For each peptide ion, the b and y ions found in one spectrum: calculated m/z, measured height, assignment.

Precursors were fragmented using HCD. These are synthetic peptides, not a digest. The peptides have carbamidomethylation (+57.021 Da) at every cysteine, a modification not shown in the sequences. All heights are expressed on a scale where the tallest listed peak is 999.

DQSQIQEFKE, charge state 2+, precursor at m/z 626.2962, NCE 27
1136.56	10 y(9)
1008.50	999 y(8)
976.44	90 b(8)
921.47	170 y(7)
829.37	90 b(7)
793.41	380 y(6)
700.33	60 b(6)
680.33	390 y(5)
572.27	150 b(5)
568.78	50 y(9)^2
552.77	10 b(9)^2
552.27	270 y(4)
504.75	30 y(8)^2
459.18	140 b(4)
423.22	300 y(3)
331.12	170 b(3)
276.16	460 y(2)
244.09	999 b(2)
148.06	110 y(1)

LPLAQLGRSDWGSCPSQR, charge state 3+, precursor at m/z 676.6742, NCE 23
957.97	333 y(17)^2
909.44	999 y(16)^2
852.90	833 y(15)^2
817.38	666 y(14)^2
791.35	166 y(7)
753.35	333 y(13)^2
696.81	500 y(12)^2
526.30	166 b(10)^2
487.26	333 y(4)
211.14	333 b(2)

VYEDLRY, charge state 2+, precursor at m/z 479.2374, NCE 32
858.40	659 y(6)
776.39	10 b(6)
695.34	999 y(5)
566.29	310 y(4)
451.27	999 y(3)
429.70	20 y(6)^2
338.18	50 y(2)
263.14	110 b(2)
182.08	100 y(1)